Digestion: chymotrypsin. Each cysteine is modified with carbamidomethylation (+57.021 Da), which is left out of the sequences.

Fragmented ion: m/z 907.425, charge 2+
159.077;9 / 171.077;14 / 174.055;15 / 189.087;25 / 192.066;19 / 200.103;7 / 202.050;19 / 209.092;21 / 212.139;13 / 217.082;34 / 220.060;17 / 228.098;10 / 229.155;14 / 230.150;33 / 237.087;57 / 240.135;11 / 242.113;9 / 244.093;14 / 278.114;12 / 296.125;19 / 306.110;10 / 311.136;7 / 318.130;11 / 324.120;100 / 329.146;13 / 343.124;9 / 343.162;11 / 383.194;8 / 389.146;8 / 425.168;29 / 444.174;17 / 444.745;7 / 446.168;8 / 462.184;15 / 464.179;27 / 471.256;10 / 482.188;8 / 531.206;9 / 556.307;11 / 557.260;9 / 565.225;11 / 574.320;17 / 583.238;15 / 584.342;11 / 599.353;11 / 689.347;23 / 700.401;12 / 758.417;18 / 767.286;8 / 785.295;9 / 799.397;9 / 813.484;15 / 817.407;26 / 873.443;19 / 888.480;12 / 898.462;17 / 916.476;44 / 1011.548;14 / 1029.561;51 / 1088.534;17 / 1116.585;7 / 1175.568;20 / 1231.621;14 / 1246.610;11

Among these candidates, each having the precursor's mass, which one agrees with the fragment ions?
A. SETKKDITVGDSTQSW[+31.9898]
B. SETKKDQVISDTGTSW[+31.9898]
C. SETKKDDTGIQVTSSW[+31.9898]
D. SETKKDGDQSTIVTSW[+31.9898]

Chosen: B (SETKKDQVISDTGTSW[+31.9898]).

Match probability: 90%
Ion assignments: 324.120 (y2) | 237.087 (y1) | 1029.561 (b9) | 916.476 (b8) | 217.082 (b2) | 230.150 (internal-TK) | 425.168 (y3) | 464.179 (y4-H2O) | 817.407 (b7) | 189.087 (a2) | 689.347 (b6) | 898.462 (b8-H2O) | 574.320 (b5) | 583.238 (y5) | 244.093 (internal-DQ) | 1011.548 (b9-H2O) | 1231.621 (b11) | 212.139 (internal-TK-H2O) | 888.480 (a8) | 556.307 (b5-H2O) | 318.130 (b3) | 343.162 (internal-DQV) | 565.225 (y5-H2O) | 471.256 (internal-KDQV) | 306.110 (y2-H2O) | 159.077 (internal-TG) | 785.295 (y7) | 799.397 (y14++) | 767.286 (y7-H2O) | 482.188 (y4) | 1116.585 (b10)